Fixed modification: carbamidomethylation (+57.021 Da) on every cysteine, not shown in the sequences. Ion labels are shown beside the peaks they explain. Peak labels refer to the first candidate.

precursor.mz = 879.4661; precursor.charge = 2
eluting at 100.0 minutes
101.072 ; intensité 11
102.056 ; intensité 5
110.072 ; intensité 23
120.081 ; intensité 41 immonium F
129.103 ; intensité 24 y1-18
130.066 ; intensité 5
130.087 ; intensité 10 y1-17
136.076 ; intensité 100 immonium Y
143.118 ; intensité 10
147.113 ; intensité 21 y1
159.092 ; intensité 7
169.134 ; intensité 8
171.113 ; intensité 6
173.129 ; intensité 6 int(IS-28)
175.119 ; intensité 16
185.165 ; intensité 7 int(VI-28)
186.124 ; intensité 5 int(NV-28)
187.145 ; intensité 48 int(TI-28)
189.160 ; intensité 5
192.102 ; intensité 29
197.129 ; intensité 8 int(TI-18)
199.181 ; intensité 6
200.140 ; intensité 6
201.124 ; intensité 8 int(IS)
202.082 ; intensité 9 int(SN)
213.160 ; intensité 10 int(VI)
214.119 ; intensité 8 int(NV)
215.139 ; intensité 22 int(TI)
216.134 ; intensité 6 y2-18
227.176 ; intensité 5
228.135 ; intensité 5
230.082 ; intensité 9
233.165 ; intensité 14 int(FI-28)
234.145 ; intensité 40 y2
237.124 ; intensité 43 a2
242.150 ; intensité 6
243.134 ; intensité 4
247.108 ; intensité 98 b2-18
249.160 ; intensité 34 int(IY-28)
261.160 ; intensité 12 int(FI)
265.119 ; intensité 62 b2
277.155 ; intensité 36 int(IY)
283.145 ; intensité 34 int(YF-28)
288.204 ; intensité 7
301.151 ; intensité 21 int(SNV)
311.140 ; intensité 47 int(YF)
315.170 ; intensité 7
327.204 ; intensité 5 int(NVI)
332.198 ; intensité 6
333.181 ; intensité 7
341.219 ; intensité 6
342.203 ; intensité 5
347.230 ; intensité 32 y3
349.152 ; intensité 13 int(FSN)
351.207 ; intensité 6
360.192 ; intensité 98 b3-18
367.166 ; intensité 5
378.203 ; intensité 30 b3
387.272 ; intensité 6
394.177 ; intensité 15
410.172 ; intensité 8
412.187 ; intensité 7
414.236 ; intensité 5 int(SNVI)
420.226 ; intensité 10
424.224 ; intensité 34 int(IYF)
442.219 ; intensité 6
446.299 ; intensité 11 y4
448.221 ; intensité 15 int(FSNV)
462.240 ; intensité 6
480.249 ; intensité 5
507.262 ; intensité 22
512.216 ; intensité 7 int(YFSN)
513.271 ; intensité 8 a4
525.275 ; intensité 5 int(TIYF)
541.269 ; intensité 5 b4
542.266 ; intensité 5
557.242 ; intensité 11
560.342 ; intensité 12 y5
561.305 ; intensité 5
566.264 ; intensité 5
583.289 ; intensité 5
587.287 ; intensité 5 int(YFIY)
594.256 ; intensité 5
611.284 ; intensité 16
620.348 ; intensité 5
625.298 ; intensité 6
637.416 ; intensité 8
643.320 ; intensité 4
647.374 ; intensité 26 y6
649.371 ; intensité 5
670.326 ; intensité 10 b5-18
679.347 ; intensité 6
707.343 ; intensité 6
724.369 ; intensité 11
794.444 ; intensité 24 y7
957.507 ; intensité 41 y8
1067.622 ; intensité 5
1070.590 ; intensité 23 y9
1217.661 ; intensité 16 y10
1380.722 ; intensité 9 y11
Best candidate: YTIYFIYFSNVISK
Reliability: 99%
PTMs: none; Elemental formula: C88H124N16O22; Theoretical neutral mass: 1756.9076 Da; Intensity explained: 75%; Bonds covered: 12 of 13; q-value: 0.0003; Protein match: Vacuolar protein sorting-associated protein 45 (VPS45, Q9NRW7); Location: 91-104; Species: Homo sapiens; Neutral mass: 1756.918 Da

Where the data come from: Species sampled: Homo sapiens. Protease: trypsin. Spectra were recorded on Q Exactive using HCD fragmentation.